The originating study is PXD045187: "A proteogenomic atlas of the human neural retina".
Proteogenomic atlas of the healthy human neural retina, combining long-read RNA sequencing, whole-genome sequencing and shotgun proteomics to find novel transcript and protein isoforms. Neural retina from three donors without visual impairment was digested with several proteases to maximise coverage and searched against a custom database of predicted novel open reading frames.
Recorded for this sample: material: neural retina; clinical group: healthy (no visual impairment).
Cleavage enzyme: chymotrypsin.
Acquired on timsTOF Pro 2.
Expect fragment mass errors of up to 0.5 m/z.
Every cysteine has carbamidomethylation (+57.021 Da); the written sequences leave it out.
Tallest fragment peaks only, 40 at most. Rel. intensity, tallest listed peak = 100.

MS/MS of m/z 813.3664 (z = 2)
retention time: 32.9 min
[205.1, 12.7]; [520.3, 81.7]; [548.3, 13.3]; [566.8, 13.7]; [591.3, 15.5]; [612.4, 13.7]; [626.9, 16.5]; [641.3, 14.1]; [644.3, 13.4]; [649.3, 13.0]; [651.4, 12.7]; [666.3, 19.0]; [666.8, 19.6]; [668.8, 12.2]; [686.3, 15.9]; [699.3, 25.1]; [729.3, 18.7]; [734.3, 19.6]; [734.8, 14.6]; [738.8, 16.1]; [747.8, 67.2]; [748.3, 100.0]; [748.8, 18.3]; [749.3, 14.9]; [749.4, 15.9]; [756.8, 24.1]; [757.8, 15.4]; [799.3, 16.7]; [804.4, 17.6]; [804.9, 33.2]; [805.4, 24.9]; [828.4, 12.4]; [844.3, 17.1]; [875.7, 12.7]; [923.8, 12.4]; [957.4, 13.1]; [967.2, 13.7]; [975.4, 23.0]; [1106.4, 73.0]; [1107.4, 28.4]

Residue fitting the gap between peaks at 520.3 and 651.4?
A gap of 131.1 fits methionine (M), residue mass 131.0.

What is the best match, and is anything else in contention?
ITDDFHDMMPKYL
Probability: 99%

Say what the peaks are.
520.3: y4, 591.3: y9++, 651.4: y5, 666.3: b11++, 729.3: b6, 747.8: b12++ or y12-H2O++, 756.8: y12++, 804.4: parent-H2O++, 844.3: b7, 957.4: b8-H2O, 975.4: b8, 1106.4: b9, 1107.4: b9 isotope

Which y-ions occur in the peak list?
y4, y5, y9 and y12.